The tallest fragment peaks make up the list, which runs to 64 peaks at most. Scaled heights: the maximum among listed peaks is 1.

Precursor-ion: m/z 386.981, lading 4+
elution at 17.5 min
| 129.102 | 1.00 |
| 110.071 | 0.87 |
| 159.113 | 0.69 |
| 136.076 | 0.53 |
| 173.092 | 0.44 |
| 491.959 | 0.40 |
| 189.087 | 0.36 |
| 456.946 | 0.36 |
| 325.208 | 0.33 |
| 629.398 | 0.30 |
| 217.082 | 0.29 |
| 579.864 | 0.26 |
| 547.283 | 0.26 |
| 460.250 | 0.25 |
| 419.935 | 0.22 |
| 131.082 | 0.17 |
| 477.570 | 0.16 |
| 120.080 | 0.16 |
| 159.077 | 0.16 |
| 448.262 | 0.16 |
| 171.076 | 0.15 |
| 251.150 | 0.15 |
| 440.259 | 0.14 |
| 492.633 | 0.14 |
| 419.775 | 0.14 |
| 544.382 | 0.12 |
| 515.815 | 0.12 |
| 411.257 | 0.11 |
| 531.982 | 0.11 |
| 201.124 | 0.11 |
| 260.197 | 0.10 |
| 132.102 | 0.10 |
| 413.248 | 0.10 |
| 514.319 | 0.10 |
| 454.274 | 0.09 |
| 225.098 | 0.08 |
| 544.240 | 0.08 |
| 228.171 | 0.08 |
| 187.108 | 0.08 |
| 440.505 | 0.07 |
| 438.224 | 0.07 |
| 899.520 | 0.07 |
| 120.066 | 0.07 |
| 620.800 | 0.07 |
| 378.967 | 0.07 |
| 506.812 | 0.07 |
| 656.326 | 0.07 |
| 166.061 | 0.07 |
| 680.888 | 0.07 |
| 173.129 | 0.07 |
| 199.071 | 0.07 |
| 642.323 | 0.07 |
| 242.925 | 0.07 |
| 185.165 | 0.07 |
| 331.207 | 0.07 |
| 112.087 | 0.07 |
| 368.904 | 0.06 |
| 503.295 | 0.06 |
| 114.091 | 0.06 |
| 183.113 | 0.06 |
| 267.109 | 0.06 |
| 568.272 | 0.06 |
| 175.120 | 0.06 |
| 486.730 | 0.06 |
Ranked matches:
- ASEVKEQTKGKVKL, very high, 99%
Elemental formula: C67H121N19O22
Theoretical neutral mass: 1543.8934 Da
Intensity explained: 19%
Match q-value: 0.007
Protein: Protein disulfide-isomerase A6 (PDIA6, Q15084)
Organism: Homo sapiens
Measured neutral mass: 1543.895 Da
Order taken from the database: E6-K9, G10-V12
Annotated peaks:
114.091: y1-H2O
131.082: a2
132.102: y1
159.077: b2
260.197: y2
419.935: y11^3
491.959: y13^3
506.812: y9-H2O^2
515.815: y9^2
544.382: y5
579.864: y10^2
629.398: y11^2

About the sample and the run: The study covers Escherichia coli and Homo sapiens. A549 cells infected with Salmonella enterica; MAPP proteasome-peptide isolation, proteasome pull-down and whole-cell extract; trypsin digestion for shotgun; label-free LC-MS/MS on Orbitrap Exploris 480. Sample details: strain: A549; material: cells. Take into account that no protease digestion was applied to these peptides. Acquisition details: instrument Orbitrap Exploris 480, fragmentation HCD.